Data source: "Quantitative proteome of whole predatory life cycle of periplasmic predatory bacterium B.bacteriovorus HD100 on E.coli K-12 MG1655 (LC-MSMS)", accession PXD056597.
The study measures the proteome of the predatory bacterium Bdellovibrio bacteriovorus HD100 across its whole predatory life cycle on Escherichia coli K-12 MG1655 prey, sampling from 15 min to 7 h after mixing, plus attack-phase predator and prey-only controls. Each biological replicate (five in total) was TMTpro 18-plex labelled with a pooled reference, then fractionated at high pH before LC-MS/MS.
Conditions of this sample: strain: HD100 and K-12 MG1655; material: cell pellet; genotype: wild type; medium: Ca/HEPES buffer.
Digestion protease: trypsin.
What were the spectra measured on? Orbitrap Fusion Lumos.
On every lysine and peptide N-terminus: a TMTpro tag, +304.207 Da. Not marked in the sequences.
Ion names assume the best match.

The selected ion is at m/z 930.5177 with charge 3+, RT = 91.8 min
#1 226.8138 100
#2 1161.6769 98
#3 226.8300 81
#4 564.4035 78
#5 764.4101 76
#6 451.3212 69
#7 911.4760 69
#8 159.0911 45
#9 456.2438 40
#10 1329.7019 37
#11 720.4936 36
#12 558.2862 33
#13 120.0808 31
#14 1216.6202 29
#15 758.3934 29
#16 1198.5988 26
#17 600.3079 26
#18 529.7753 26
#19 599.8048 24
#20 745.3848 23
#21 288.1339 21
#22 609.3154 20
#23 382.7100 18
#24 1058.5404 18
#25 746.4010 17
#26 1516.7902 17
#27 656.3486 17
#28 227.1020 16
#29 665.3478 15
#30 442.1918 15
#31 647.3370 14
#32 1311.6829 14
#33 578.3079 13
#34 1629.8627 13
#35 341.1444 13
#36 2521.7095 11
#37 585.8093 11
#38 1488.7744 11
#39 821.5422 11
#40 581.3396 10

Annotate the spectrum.
y1 = 451.3212; y2 = 564.4035; y4 = 720.4936; y5 = 821.5422; y8 = 1161.6769; y8++ = 581.3396; b3 = 578.3079; b4 = 665.3478; b5 = 764.4101; b6 = 911.4760; b7 = 1058.5404; b9 = 1216.6202; b10 = 1329.7019; b4-H2O = 647.3370; b5-H2O = 746.4010; b9-H2O = 1198.5988; b10-H2O = 1311.6829; int PE = 227.1020; int PEN = 341.1444; int PENT = 442.1918; imm. F = 120.0808; imm. W = 159.0911

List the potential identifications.
EGSSVFFGTLWIPENTGVIK
Match confidence: 99%

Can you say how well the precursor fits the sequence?
theoretical_mz=930.5172; error=+0.6 ppm.